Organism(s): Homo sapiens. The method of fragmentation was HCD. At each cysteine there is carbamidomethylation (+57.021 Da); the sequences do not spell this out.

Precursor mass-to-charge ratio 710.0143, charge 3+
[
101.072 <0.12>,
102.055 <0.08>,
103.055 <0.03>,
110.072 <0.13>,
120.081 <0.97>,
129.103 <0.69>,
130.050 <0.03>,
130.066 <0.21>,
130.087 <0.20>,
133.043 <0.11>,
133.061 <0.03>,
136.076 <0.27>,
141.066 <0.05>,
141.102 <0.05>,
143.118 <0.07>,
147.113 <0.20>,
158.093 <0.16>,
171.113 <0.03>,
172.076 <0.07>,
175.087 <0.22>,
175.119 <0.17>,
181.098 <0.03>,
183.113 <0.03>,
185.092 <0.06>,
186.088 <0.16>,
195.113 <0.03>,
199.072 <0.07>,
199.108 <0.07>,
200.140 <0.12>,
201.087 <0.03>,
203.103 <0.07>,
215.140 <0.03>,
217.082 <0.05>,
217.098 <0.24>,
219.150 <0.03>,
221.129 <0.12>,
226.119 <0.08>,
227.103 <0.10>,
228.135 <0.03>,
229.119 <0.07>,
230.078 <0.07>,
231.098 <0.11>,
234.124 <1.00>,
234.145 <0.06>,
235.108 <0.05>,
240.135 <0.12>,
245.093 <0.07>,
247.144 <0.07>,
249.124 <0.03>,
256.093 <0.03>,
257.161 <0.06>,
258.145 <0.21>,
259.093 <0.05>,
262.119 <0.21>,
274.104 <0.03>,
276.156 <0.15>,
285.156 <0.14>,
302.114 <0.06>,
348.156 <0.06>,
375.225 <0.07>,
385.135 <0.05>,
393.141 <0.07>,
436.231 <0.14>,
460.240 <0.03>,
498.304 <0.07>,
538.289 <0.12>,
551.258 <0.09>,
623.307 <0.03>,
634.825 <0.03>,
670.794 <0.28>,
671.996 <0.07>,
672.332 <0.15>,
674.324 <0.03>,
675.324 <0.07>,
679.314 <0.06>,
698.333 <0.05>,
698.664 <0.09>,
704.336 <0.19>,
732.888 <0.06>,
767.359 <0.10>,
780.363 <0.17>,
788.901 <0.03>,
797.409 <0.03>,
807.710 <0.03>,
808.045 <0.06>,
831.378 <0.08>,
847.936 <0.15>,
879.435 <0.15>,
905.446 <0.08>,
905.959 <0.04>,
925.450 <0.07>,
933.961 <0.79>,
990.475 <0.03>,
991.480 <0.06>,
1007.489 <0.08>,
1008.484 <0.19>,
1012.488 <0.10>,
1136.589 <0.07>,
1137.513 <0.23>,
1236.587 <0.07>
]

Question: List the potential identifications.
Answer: NFGDTEEAKKQINDYVEK 0.99

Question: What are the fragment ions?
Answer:
a2	234.12
imm. F	120.08
y16++	933.96
y1-H2O	129.10
imm. Y	136.08
b2	262.12
y2-NH3++	130.07
y2-H2O	258.15
y1-NH3	130.09
y1	147.11
prec-NH3+++	704.34
y2	276.16
y14++	847.94
b12-H2O++	672.33
internal AK	200.14
imm. Q	101.07
y4	538.29
internal TE	231.10
y6	767.36
imm. E	102.06
y17++	1007.49
y15++	905.45
y17+++	672.00
internal VE	229.12
internal ND	230.08
internal NDY	393.14
internal DT-H2O	199.07
b2-NH3	245.09
y3	375.23
internal TE-CO	203.10
y9	1136.59
y16-NH3++	925.45
y12++	732.89
internal KQ	257.16
b3-NH3	302.11
internal EE	259.09
internal DT	217.08
internal EA	201.09
internal GDT	274.10
internal GDT-H2O	256.09
y13++	797.41
internal IN	228.14
y13-NH3++	788.90